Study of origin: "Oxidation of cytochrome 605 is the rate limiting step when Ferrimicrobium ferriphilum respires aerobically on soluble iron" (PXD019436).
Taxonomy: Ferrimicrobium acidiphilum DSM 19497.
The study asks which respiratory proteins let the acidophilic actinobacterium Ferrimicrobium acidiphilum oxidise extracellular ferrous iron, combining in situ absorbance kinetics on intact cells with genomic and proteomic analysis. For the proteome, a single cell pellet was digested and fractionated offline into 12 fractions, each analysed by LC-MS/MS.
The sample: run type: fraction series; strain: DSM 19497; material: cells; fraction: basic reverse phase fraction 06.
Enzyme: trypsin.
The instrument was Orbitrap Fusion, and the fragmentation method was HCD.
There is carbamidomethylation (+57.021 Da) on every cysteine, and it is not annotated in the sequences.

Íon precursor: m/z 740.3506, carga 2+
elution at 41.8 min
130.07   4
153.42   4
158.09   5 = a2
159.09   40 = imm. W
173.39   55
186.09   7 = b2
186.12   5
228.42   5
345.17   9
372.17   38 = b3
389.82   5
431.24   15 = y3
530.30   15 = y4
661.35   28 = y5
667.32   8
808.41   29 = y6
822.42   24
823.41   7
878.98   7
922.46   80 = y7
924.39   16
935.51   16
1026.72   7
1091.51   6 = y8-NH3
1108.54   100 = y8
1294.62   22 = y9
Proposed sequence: NAWWNFMVQQR [0.99]
Modifications: none; Formula: C68H94N20O16S; Calculated mass: 1478.6877 Da; Precursor mass error: -0.7 ppm; Intensity explained: 69%; Cleavages seen: 7 of 10; Source protein: Glycine--tRNA ligase (glyQS, A0A0D8FUN0); Location: 49-59; Taxon: Ferrimicrobium acidiphilum; Measured neutral mass: 1478.687 Da; Stretches of unproven order: N1-A2, Q9-R11